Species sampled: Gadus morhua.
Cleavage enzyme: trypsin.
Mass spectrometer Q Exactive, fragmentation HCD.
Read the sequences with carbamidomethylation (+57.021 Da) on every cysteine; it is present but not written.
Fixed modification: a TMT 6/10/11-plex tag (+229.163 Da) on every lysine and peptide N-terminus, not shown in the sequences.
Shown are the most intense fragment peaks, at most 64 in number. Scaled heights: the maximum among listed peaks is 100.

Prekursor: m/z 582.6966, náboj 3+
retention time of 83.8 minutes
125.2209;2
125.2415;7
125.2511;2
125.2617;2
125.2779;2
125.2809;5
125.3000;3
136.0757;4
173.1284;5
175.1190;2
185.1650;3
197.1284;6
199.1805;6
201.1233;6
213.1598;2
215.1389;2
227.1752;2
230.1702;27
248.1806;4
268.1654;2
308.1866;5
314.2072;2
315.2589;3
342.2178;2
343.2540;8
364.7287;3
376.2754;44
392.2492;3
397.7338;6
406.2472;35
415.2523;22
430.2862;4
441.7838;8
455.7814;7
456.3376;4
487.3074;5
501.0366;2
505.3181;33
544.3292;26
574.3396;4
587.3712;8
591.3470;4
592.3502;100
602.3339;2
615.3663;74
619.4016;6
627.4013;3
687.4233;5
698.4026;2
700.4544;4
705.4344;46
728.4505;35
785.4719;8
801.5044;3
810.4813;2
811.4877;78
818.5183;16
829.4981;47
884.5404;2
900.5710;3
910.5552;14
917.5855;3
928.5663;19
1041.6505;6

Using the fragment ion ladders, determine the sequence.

The 3+ precursor ion, m/z 582.6966, has neutral mass 1745.068 Da.

Reading the y ions from the C-terminus, with water plus a proton (19.018) as the start:
y1 376.2754: +357.2576 = K(+229.16)
y2 505.3181: +129.0427 = E
y3 592.3502: +87.0321 = S
y4 705.4344: +113.0842 = L/I
y5 818.5183: +113.0839 = L/I
y6 917.5855: +99.0672 = V
Subtract the last y ion from the whole peptide (MH+): 828.49 = an open gap

We read the b series from the N-terminus, starting from a proton (1.007):
b1 343.2540: +342.2467 = L/I with the terminal +229.16
b2 430.2862: +87.0322 = S
b3 544.3292: +114.0430 = N
b4 615.3663: +71.0371 = A
b5 728.4505: +113.0842 = L/I
b6 829.4981: +101.0476 = T
b7 928.5663: +99.0682 = V
b8 1041.6505: +113.0842 = L/I

Result: ISNALTVLLSEK, 1745.070 Da (calculated). Caveat: nothing in these steps tells L from I.

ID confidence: very strong, 99%
Peaks accounted for: {"376.2754": "y1", "505.3181": "y2", "592.3502": "y3", "705.4344": "y4", "818.5183": "y5", "917.5855": "y6", "343.2540": "b1", "430.2862": "b2", "544.3292": "b3", "615.3663": "b4", "728.4505": "b5", "829.4981": "b6", "928.5663": "b7", "1041.6505": "b8", "487.3074": "y2-H2O", "574.3396": "y3-H2O", "687.4233": "y4-H2O", "811.4877": "b6-H2O", "910.5552": "b7-H2O", "315.2589": "a1", "587.3712": "a4", "700.4544": "a5", "801.5044": "a6", "900.5710": "a7", "173.1284": "TV-CO internal", "185.1650": "VL-CO internal", "197.1284": "LT-H2O internal", "199.1805": "LL-CO internal", "201.1233": "TV internal", "213.1598": "VL internal", "215.1389": "LT internal", "227.1752": "LL internal", "314.2072": "LTV internal", "230.1702": "tag ion"}